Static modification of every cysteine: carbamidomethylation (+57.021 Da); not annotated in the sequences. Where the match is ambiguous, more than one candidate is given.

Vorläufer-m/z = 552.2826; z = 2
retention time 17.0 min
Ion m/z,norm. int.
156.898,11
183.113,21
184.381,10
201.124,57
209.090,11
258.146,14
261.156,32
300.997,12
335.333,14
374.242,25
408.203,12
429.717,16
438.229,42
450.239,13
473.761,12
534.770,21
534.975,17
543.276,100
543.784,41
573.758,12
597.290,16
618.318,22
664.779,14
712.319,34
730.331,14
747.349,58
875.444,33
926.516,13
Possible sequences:
#1 EVKEEDINK | 0.99
Molecular formula: C46H78N12O19; Mass error: +0.0 ppm; Backbone bonds with an ion: 5 of 8; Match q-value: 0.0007; Source protein: Methyltransferase regulatory domain-containing protein (aq_1085, O67177); Residues: 438-446; Organism: Aquifex aeolicus; Precursor neutral mass: 1102.551 Da; Order taken from the database: E1-V2, E5-D6, N8-K9
What each peak is: 543.276 precursor-H2O++; 747.349 y6+; 201.124 a2+; 438.229 y7++; 712.319 b6-H2O+; 875.444 y7+; 261.156 y2+; 374.242 y3+; 618.318 y5+; 597.290 b5-H2O+; 429.717 y7-NH3++; 258.146 KE internal; 730.331 b6+

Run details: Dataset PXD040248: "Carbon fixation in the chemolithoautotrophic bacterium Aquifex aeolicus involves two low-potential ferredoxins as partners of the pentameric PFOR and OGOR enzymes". The sample was sourced from Aquifex aeolicus. The sample: strain: VF5; material: cells; medium: SME mineral medium with thiosulfate under H2/CO2; time: late exponential phase; extract: total protein extract (5% SDS), S-Trap digestion. Proteins were proteolysed with trypsin. Tandem mass spectra were obtained on Q Exactive by means of HCD fragmentation.